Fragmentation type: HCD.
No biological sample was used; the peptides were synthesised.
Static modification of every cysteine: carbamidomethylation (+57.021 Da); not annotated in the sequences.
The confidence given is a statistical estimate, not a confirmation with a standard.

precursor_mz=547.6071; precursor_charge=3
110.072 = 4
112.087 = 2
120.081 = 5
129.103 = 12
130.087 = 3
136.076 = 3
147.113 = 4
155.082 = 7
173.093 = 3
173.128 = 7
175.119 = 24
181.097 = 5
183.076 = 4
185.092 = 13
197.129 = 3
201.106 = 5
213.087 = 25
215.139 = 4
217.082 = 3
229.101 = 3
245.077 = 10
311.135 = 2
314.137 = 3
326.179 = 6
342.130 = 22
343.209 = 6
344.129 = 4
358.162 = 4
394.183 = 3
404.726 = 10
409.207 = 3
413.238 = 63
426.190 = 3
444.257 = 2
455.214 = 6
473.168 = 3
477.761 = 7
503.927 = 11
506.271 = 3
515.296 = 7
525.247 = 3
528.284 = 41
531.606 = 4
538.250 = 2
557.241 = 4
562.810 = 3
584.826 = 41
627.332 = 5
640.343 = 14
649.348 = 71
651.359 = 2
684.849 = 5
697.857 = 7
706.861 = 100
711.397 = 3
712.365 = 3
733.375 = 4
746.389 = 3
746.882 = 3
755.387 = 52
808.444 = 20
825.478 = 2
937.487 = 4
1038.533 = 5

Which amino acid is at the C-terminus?
R, that is, arginine.

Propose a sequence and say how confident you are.
MPDELTEPGRATPAR
Probability: 0.99
Lower-ranked matches: none close

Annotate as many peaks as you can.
{"y1": 175.12, "y3": 343.21, "y4": 444.26, "y5": 515.30, "y8": 825.48, "y8²⁺": 413.24, "y9²⁺": 477.76, "y10²⁺": 528.28, "y11²⁺": 584.83, "y12²⁺": 649.35, "y13²⁺": 706.86, "y14²⁺": 755.39, "y14³⁺": 503.93, "b2": 229.10, "b3": 344.13, "b4": 473.17, "y3-NH3": 326.18, "y7-NH3": 711.40, "y8-NH3": 808.44, "y8-NH3²⁺": 404.73, "y9-NH3": 937.49, "y10-NH3": 1038.53, "y12-H2O²⁺": 640.34, "y13-H2O²⁺": 697.86, "y14-H2O²⁺": 746.39, "a2": 201.11, "int(PG)": 155.08, "int(AT)": 173.09, "int(PD-CO)": 185.09, "int(LT-H2O)": 197.13, "int(PD)": 213.09, "int(LT)": 215.14, "int(DE-CO)": 217.08, "int(DE)": 245.08, "int(PDE)": 342.13, "int(DEL)": 358.16, "int(PDEL)": 455.21, "immonium R-NH3": 112.09}